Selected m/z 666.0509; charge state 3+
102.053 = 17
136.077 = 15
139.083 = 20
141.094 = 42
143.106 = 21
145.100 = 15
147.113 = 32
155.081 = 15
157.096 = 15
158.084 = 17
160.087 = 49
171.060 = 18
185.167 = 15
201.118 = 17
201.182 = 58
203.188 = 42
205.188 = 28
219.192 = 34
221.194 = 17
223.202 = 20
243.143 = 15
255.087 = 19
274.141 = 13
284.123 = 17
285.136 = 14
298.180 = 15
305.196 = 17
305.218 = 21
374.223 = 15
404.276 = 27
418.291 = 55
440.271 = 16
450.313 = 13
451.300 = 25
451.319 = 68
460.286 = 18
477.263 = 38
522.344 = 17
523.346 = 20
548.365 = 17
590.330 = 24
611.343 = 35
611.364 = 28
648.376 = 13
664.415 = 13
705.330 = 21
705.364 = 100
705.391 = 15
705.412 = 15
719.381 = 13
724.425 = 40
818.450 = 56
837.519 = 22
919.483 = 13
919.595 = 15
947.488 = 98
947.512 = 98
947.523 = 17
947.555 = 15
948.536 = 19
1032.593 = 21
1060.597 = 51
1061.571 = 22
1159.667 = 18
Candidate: [iTRAQ8plex]-GDLDLELVLLC[Carbamidomethyl]K[iTRAQ8plex]
Confidence: very strong, 99%
Modifications: an iTRAQ 8-plex tag on the N-terminus, carbamidomethylation on C11 and an iTRAQ 8-plex tag on K12; Formula: C75[13C]14H154N20[15N]2O26S; Monoisotopic mass: 1995.1536 Da; Bonds covered: 9 of 11; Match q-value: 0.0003; Protein: Interleukin enhancer-binding factor 3 (Ilf3, Q9Z1X4); Residues: 106-117; Neutral mass: 1995.131 Da
Marked peaks: 102.053 E immonium, 451.319 y1+, 460.286 y5-NH3++, 477.263 b2+, 611.343 y2+, 705.364 b4+, 724.425 y3+, 818.450 b5+, 837.519 y4+, 947.488 b6+, 1060.597 b7+, 1159.667 b8+

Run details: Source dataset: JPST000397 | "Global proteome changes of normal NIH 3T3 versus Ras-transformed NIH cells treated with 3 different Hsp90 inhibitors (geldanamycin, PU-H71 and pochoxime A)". The sample analysed here came from Mus musculus. Peptides were generated by digestion with trypsin. Acquired on TripleTOF 5600.